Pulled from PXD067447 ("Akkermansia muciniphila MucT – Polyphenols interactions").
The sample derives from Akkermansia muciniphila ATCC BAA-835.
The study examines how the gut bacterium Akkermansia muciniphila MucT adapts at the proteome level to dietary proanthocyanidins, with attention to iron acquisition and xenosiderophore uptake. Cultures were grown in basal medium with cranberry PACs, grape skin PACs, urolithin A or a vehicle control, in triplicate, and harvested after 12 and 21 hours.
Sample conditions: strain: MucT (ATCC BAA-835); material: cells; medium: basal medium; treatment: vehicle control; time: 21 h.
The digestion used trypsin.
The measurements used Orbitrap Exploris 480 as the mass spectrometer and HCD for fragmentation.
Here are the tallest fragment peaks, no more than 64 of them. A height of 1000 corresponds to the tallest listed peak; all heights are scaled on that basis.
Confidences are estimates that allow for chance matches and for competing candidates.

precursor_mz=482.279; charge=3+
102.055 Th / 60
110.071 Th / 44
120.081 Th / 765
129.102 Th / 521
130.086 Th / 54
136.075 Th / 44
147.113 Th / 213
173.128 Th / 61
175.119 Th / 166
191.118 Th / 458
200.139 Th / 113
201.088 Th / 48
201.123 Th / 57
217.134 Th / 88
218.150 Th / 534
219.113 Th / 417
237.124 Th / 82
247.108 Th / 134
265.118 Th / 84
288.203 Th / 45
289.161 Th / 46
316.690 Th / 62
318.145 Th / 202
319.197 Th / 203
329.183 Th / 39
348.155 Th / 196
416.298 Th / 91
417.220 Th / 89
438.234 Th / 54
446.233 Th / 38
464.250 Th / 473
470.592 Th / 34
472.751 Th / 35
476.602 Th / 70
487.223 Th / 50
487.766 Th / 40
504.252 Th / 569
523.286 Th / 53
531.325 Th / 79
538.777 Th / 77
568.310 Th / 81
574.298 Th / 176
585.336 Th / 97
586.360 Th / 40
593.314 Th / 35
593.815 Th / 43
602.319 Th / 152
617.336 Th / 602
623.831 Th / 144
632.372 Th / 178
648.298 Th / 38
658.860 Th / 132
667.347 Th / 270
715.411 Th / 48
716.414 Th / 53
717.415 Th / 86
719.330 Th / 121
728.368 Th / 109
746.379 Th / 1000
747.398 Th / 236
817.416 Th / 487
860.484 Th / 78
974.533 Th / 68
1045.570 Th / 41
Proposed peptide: KLGTANLDTDKIR
Confidence: good
Not ruled out: -
Modified residues: none
Chemical formula: C61H109N19O21
Calculated mass: 1443.8045 Da
Matched intensity: 17%
Bond coverage: 11 of 12
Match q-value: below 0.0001
Peak assignments: 175.119 is y1; 200.139 is y3-NH3^2; 288.203 is y2; 316.690 is y5^2; 416.298 is y3; 476.602 is prec-NH3^3; 487.766 is y8^2; 523.286 is y9^2; 531.325 is y4; 568.310 is b6-NH3; 585.336 is b6; 593.314 is y11-H2O^2; 593.815 is y11-H2O^2 13C; 602.319 is y11^2; 632.372 is y5; 658.860 is y12^2; 747.398 is y6; 860.484 is y7; 974.533 is y8; 1045.570 is y9
Further peaks fit a co-eluting peptide: FAELSQNR (2+), giving 219.113 is b2; 289.161 is y2; 348.155 is b3; 417.220 is y3; 504.252 is y4; 617.336 is y5; 746.379 is y6; 817.416 is y7